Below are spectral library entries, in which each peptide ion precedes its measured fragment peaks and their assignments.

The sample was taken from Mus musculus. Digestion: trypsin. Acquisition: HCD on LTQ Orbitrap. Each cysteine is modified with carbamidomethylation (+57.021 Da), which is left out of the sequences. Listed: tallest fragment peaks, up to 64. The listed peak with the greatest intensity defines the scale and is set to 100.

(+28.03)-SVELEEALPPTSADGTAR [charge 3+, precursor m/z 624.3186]
116.0708 <7> (b_1)
148.1119 <2>
158.0923 <3> (y_1-17)
171.1127 <6> (internal-PT-28)
175.1190 <13> (y_1)
187.1440 <13> (a_2)
195.1125 <4> (internal-PP)
199.1078 <6> (internal-PT)
215.1392 <15> (b_2)
243.1344 <3> (internal-EL)
271.1291 <5>
296.1605 <3> (internal-PPT)
312.1201 <3> (internal-EEA-18)
330.1295 <5> (internal-EEA)
344.1819 <50> (b_3)
353.2076 <7>
354.1681 <2> (internal-ELE-18)
372.1770 <3> (internal-ELE)
404.2256 <43> (y_4)
420.2048 <3>
429.2718 <6> (a_4)
438.2148 <33> (y_9^2)
457.2661 <40> (b_4)
467.2642 <4>
472.2048 <3> (internal-PTSAD)
477.7346 <8> (y_10-18^2)
486.7411 <100> (y_10^2)
492.2609 <2>
501.2224 <3> (internal-ELEE)
519.2503 <9> (y_5)
554.3533 <3>
554.8542 <3>
558.3173 <5> (a_5)
563.3623 <4>
563.8612 <5>
568.2985 <5> (b_5-18)
569.2542 <6> (internal-PPTSAD)
572.2565 <3>
586.3083 <43> (b_5)
588.3267 <5>
590.2883 <10> (y_6)
593.3182 <14>
602.3239 <31>
615.3860 <3>
677.3214 <34> (y_7)
687.3530 <4> (a_6)
697.3413 <6> (b_6-18)
705.4067 <5>
715.3516 <73> (b_6)
758.3953 <3> (a_7)
760.3641 <5> (y_8-18)
768.3738 <6> (b_7-18)
778.3701 <40> (y_8)
786.3884 <44> (b_7)
788.3546 <7>
831.3983 <3>
834.4478 <8>
857.4145 <10> (y_9-18)
875.4224 <89> (y_9)
933.5202 <6>
954.4704 <7> (y_10-18)
955.4598 <4>
972.4749 <57> (y_10)
1103.5085 <4>
Conf.: high, 90%